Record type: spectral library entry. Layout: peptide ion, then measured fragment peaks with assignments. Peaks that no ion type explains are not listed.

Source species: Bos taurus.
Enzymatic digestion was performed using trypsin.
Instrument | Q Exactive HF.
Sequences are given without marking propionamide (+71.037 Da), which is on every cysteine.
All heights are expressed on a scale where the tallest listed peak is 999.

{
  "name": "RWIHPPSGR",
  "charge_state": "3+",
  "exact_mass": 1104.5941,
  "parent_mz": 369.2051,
  "x": [593.329,565.335,513.276,456.271,428.276,416.225,398.212,343.187,319.173,297.167,257.142,208.616,185.093,175.119,158.092,157.109,112.087,110.071,86.097],
  "RelativeIntensity": [464,237,404,296,152,873,47,54,57,79,999,204,28,162,28,51,79,675,502],
  "annotation": ["b4","a4","y5","b3","a3","y4","y4-H2O","b2","y3","b4^2+","y5^2+","y4^2+","internal-PS","y1","y1-NH3","y1-H2O","R-NH3 immonium","H immonium","L/I immonium"]
}
Reliability: firm, 99%

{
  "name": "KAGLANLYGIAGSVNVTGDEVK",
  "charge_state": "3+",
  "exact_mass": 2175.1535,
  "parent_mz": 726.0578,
  "x": [1199.657,1198.654,1175.581,1104.548,1086.549,1001.573,960.507,888.494,861.431,844.394,831.464,747.393,668.408,648.319,547.272,344.147,246.182,242.150,200.139],
  "RelativeIntensity": [158,141,293,524,183,454,179,882,999,227,199,332,226,783,329,267,143,173,225],
  "annotation": ["b13-NH3","b13-H2O","y12","y11","y11-H2O","b10","y9","b9","y8","y8-NH3","b8","y7","b7","y6","y5","internal-DEV","y2","internal-AGL","b2"]
}
Reliability: firm, 99%